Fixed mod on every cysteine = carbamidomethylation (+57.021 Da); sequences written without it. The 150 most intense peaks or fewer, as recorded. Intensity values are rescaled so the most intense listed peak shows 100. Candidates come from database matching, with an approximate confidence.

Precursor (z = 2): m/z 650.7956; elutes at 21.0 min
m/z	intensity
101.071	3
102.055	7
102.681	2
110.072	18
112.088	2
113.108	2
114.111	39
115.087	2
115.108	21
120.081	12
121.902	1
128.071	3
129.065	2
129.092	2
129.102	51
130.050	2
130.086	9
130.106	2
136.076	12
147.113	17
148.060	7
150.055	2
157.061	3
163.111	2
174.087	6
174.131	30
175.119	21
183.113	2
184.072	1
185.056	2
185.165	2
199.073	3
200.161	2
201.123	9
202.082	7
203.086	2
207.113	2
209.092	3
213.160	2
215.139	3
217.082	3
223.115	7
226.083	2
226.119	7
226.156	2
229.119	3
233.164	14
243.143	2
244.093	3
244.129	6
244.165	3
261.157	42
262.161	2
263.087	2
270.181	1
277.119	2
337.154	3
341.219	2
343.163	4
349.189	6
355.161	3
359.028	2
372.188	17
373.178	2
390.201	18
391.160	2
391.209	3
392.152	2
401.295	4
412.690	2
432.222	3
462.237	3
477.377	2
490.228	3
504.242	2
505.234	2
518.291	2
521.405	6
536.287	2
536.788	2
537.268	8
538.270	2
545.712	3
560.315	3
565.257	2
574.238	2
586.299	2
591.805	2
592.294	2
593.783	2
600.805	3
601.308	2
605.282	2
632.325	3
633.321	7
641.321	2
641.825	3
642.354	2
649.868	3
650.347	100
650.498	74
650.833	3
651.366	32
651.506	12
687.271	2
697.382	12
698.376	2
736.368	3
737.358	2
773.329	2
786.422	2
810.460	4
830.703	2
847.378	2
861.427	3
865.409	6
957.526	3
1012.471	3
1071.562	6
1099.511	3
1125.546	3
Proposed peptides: {"NSSFQ(deam)SMKENK": "very strong"}
Modifications: deamidation on Q5; Calculated monoisotopic mass: 1299.5765 Da; Precursor error: +0.1 ppm; Cleavages seen: 8 of 10; Protein match: Sulfotransferase 2A1 (SULT2A1, Q06520); Residues: 217-227; Neutral mass: 1299.577 Da
Peak annotations: 147.113 = y1, 261.157 = y2, 390.201 = y3, 518.291 = y4, 736.368 = y6, 865.409 = y7, 1012.471 = y8, 1099.511 = y9, 202.082 = b2, 129.102 = y1-H2O, 130.086 = y1-NH3, 244.129 = y2-NH3, 372.188 = y3-H2O, 373.178 = y3-NH3, 184.072 = b2-H2O, 185.056 = b2-NH3, 174.087 = a2, 102.055 = imm(E), 120.081 = imm(F), 130.106 = y1-H2O 13C, 203.086 = b2 13C, 262.161 = y2 13C

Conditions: The sample material stems from Homo sapiens. Conditions of this sample: material: liver tissue; method: LC-MS/MS, Q Exactive HF. The digesting enzyme was trypsin. The peptide ions were fragmented by HCD.